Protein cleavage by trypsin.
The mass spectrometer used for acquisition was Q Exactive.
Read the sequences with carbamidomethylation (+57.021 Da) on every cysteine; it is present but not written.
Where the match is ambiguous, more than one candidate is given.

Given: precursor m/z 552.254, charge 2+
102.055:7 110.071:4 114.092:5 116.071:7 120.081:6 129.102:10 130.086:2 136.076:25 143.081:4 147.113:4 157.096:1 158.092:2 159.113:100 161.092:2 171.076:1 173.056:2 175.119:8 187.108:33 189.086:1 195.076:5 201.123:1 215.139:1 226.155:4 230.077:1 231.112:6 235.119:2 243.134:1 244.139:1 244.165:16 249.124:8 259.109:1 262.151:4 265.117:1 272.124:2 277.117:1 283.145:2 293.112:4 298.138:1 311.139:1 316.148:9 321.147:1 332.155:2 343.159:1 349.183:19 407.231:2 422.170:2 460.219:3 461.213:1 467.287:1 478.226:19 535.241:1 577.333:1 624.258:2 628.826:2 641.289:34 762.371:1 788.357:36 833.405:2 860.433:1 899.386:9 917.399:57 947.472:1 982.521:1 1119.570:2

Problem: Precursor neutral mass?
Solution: That works out to 1102.493 Da: (m/z − 1.00728) × 2.

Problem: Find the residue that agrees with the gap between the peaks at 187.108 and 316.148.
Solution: Subtraction gives 129.040, which matches the residue mass of glutamate (E) (129.043).

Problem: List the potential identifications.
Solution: SVEFYESSR
Probability: 99%

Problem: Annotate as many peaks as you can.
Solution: E immonium (102.055), F immonium (120.081), Y immonium (136.076), y1-NH3 (158.092), a2 (159.113), y1 (175.119), b2 (187.108), y2-H2O (244.139), int EF-CO (249.124), int EF-H2O (259.109), y2 (262.151), int YE-CO (265.117), int EF (277.117), int FY-CO (283.145), int YE (293.112), b3-H2O (298.138), int FY (311.139), b3 (316.148), y5++ (321.147), y3-NH3 (332.155), y3 (349.183), y4-H2O (460.219), y4 (478.226), y5-NH3 (624.258), y5 (641.289), y6 (788.357), y7-H2O (899.386), y7 (917.399)